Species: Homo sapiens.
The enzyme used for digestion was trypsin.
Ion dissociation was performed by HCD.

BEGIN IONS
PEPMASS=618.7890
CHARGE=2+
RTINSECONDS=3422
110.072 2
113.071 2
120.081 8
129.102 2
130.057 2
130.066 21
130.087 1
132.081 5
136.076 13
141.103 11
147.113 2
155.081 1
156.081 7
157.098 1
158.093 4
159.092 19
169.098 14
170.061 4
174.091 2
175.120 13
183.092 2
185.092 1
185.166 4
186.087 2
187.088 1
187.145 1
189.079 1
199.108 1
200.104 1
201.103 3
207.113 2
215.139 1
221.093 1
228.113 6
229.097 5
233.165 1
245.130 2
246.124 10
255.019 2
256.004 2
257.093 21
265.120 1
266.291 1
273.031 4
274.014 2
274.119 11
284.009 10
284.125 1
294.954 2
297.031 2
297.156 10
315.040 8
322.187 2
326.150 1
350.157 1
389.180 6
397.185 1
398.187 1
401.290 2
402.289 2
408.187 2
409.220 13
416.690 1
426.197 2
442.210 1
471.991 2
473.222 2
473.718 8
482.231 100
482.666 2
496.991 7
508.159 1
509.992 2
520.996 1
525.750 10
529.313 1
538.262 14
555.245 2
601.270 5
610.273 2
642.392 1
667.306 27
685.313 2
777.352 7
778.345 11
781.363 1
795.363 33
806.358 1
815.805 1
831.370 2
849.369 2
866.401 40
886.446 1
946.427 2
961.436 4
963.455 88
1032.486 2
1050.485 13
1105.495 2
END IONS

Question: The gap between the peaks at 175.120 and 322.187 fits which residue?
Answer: Gap: 147.067 | Match: phenylalanine (F) | Residue mass: 147.068

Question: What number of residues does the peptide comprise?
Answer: It contains 10 residues.

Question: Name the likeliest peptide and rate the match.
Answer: WSPAQEESFR
Confidence in the match: 99%

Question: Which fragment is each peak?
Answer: 120.08 = immonium F, 141.10 = internal PA-CO, 157.10 = internal SP-CO, 158.09 = y1-NH3, 159.09 = immonium W, 169.10 = internal PA, 175.12 = y1, 185.09 = internal SP, 200.10 = internal AQ, 246.12 = a2, 274.12 = b2, 297.16 = internal PAQ, 322.19 = y2, 389.18 = y6-H2O^2, 398.19 = y6^2, 409.22 = y3, 426.20 = internal PAQE, 442.21 = b4, 473.22 = y8-H2O^2, 473.72 = y8-NH3^2, 482.23 = y8^2, 525.75 = y9^2, 538.26 = y4, 555.25 = internal PAQEE, 610.27 = prec-NH3^2, 667.31 = y5, 777.35 = y6-H2O, 778.35 = y6-NH3, 795.36 = y6, 849.37 = y7-NH3, 866.40 = y7, 946.43 = y8-NH3, 963.46 = y8, 1032.49 = y9-H2O, 1050.49 = y9